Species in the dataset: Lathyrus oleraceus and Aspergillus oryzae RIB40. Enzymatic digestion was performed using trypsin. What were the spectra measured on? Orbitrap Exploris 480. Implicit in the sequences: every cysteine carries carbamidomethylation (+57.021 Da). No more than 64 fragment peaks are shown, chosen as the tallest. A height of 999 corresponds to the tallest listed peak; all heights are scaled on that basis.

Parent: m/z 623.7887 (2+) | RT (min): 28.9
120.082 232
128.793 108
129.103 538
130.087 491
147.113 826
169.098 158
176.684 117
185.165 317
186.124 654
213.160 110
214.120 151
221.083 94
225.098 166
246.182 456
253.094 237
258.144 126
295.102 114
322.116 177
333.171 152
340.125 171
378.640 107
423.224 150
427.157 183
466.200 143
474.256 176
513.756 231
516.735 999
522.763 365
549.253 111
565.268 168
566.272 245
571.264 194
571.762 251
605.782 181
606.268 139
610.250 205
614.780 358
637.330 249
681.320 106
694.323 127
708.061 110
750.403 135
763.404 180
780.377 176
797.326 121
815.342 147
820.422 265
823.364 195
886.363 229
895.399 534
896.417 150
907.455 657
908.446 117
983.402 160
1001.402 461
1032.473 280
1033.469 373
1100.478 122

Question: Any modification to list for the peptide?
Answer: Modifications to report: none.

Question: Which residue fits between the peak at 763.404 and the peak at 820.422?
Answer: The gap is 57.018, which matches glycine (G), residue mass 57.021.

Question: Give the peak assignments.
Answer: 120.082 F immonium; 129.103 y1-H2O; 130.087 y1-NH3; 147.113 y1; 225.098 int. SH; 246.182 y2; 322.116 b3-H2O; 340.125 b3; 427.157 b4; 513.756 y10-H2O 2+; 522.763 y10 2+; 566.272 y11 2+; 614.780 parent-H2O 2+; 763.404 y7; 797.326 b8-H2O; 815.342 b8; 820.422 y8; 886.363 b9; 907.455 y9; 983.402 b10-H2O; 1001.402 b10; 1100.478 b11

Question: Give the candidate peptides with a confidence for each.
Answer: DSHSGPFSADVK (99%)

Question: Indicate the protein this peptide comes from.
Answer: DNA, SC010 (AO090010000181, Q2TXE2, Aspergillus oryzae), residues 125 to 136.

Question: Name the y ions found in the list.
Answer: y1, y2, y7, y8, y9, y10 and y11.

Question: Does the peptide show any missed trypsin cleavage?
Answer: No site was missed.